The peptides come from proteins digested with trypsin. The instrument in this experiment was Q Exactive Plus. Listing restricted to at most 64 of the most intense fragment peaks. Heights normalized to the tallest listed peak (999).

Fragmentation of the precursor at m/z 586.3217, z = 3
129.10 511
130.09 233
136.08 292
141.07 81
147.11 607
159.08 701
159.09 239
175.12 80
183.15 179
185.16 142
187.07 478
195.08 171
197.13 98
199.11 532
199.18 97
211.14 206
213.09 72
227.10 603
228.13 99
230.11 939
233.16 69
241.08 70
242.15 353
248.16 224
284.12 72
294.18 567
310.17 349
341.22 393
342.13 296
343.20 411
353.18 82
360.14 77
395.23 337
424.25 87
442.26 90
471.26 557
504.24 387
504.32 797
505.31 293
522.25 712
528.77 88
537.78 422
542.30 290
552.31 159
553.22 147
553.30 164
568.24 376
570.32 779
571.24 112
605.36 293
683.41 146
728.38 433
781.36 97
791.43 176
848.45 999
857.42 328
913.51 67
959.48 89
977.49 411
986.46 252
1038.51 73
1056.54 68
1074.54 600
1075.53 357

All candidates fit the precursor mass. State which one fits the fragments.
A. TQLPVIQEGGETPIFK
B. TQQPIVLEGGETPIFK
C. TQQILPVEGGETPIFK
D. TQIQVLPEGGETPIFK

Best fit: D
b and y ion matches: 9 for A, 8 for B, 9 for C and 14 for D.

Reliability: confident
Peak identities: y1-H2O at 129.10; y1-NH3 at 130.09; y1 at 147.11; EG-CO internal at 159.08; LP-CO internal at 183.15; EG internal at 187.07; TP internal at 199.11; LP internal at 211.14; b2-NH3 at 213.09; PE internal at 227.10; QV internal at 228.13; b2 at 230.11; QI internal at 242.15; PEG internal at 284.12; y2 at 294.18; IQV internal at 341.22; b3 at 343.20; b4 at 471.26; y4 at 504.32; y10-H2O++ at 528.77; y10++ at 537.78; b5-H2O at 552.31; b5-NH3 at 553.30; b5 at 570.32; y5 at 605.36; b6 at 683.41; y7 at 791.43; y8 at 848.45; y9-H2O at 959.48; y9 at 977.49; y10-H2O at 1056.54; y10 at 1074.54